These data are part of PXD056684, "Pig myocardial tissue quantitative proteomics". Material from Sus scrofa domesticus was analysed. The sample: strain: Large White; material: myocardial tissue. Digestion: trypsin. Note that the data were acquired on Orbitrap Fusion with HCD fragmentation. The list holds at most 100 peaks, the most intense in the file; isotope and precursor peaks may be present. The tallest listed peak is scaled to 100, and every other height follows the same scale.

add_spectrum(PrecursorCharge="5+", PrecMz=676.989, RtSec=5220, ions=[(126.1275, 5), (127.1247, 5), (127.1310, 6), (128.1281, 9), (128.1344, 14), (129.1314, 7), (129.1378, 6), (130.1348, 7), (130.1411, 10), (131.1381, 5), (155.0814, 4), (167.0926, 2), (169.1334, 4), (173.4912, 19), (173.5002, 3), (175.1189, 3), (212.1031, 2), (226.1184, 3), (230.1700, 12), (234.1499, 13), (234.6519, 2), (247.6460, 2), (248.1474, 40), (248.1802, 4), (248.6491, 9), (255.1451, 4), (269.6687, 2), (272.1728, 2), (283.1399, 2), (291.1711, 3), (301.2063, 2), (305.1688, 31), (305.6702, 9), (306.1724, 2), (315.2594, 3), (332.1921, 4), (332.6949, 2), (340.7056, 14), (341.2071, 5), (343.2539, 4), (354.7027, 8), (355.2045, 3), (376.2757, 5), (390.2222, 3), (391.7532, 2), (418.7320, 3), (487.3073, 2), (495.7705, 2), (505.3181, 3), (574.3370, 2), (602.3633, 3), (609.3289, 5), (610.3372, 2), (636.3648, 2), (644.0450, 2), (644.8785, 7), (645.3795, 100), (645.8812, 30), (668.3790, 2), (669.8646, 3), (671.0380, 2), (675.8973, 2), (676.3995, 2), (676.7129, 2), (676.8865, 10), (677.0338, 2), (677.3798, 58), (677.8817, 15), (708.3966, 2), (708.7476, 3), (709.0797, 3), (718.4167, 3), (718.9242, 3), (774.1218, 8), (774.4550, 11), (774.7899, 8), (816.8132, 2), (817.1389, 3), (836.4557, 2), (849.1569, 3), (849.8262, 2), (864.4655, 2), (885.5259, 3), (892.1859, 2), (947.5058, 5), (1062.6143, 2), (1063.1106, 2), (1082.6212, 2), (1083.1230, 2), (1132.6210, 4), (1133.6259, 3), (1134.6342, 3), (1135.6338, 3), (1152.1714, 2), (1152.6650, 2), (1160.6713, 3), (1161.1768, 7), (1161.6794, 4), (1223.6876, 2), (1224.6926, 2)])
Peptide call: [+229.1629]-AH[+57.0215]NVAGPGAPVTTK[+229.1629]EPVTVQEILQRPR, very likely
Modifications: a TMT 6/10/11-plex tag on the N-terminus, carbamidomethylation on H2 and a TMT 6/10/11-plex tag on K14
Theoretical neutral mass: 3379.9094 Da
Cleavages seen: 14 of 26
Observed mass: 3379.909 Da
Order taken from the database: P10-V11, T12-E15, P16-E21, I22-R25
Fragment assignments:
- reporter, 126.1275
- reporter, 127.1247
- reporter, 127.1310
- reporter, 128.1281
- reporter, 128.1344
- reporter, 129.1314
- reporter, 129.1378
- reporter, 130.1348
- reporter, 130.1411
- reporter, 131.1381
- y1, 175.1189
- internal-GPG, 212.1031
- internal-AGP, 226.1184
- tag ion, 230.1700
- b2++, 248.1474
- b2++ M+1, 248.6491
- y2-NH3, 255.1451
- y2, 272.1728
- internal-AGPG, 283.1399
- b1, 301.2063
- b3++, 305.1688
- b3++ M+1, 305.6702
- b3++ M+2, 306.1724
- b4++, 354.7027
- b4++ M+1, 355.2045
- b5++, 390.2222
- y6++, 391.7532
- b6++, 418.7320
- b8++, 495.7705
- b3, 609.3289
- b3 M+1, 610.3372
- b4, 708.3966
- y16+++, 708.7476
- y16+++ M+1, 709.0797
- y12++, 718.4167
- y12++ M+1, 718.9242
- y18+++, 774.1218
- y18+++ M+1, 774.4550
- y18+++ M+2, 774.7899
- y20+++, 816.8132
- b6, 836.4557
- y21+++, 849.1569
- internal-PVTTK[+229.1629]E, 885.5259
- y16++, 1062.6143
- y16++ M+1, 1063.1106
- y18-NH3++, 1152.1714
- y18-NH3++ M+1, 1152.6650
- y18++, 1160.6713
- y18++ M+1, 1161.1768
- y18++ M+2, 1161.6794